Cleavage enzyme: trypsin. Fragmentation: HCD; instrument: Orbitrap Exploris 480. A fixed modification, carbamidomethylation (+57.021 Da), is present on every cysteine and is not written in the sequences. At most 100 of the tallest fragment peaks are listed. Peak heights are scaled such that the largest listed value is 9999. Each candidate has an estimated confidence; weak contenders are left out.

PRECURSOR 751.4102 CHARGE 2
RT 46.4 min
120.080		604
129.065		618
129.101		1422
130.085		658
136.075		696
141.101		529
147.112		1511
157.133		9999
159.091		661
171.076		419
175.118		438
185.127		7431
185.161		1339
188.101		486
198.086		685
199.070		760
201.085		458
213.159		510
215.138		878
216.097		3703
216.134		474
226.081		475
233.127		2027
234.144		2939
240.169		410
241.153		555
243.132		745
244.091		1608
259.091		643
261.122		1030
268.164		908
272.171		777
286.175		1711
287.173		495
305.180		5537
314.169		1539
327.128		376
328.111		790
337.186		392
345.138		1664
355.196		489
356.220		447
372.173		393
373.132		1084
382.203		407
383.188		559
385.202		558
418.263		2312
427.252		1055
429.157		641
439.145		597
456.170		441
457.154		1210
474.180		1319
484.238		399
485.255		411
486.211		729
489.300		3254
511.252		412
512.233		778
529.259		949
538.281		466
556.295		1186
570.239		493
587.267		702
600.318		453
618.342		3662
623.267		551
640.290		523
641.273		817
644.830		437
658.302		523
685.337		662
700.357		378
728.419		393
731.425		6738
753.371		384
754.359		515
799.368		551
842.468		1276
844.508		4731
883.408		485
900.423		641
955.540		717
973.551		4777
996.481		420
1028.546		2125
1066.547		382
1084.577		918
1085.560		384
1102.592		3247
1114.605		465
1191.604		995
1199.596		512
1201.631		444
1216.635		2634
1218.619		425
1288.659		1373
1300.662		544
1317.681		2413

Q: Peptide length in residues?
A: Its length is 14 residues.

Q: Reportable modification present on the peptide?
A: No.

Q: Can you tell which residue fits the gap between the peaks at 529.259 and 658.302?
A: Between the peaks lies a gap of 129.043, matching glutamate (E), for which the residue mass is 129.043.

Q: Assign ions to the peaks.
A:
157.133 → a2+
185.127 → b2+
731.425 → y7+
305.180 → y3+
973.551 → y9+
844.508 → y8+
216.097 → internal-TN
618.342 → y6+
489.300 → y5+
1102.592 → y10+
234.144 → y2+
1216.635 → y11+
1317.681 → y12+
418.263 → y4+
286.175 → b3+
345.138 → internal-TNE
244.091 → internal-NE
314.169 → internal-LEA
147.112 → y1+
129.101 → y1-H2O+
474.180 → internal-TNEE
373.132 → internal-NEE
427.252 → internal-ILEA
529.259 → b5+
1084.577 → y10-H2O+
268.164 → b3-H2O+
215.138 → internal-LT
641.273 → b6-NH3+
512.233 → b5-NH3+
243.132 → internal-EI
955.540 → y9-H2O+
198.086 → internal-TN-H2O
130.085 → y1-NH3+
259.091 → internal-EE
383.188 → b4-NH3+
1300.662 → y12-NH3+
658.302 → b6+
640.290 → b6-H2O+
754.359 → b7-NH3+
287.173 → y3-H2O+
188.101 → internal-TN-CO
226.081 → internal-NE-H2O
216.134 → y2-H2O+
201.085 → internal-EA
996.481 → b9-NH3+
511.252 → b5-H2O+
485.255 → internal-EEIL
382.203 → b4-H2O+
372.173 → internal-EEI
1085.560 → y10-NH3+
753.371 → b7-H2O+
327.128 → internal-TNE-H2O

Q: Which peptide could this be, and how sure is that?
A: ALTNEEILEAIASK
Confidence: very high
Likely co-fragmented peptide: VIPYWNETILPR (2+), giving y1+ 175.118, b2+ 213.159, y2+ 272.171, y7+ 842.468, y8+ 1028.546, y9+ 1191.604, y10+ 1288.659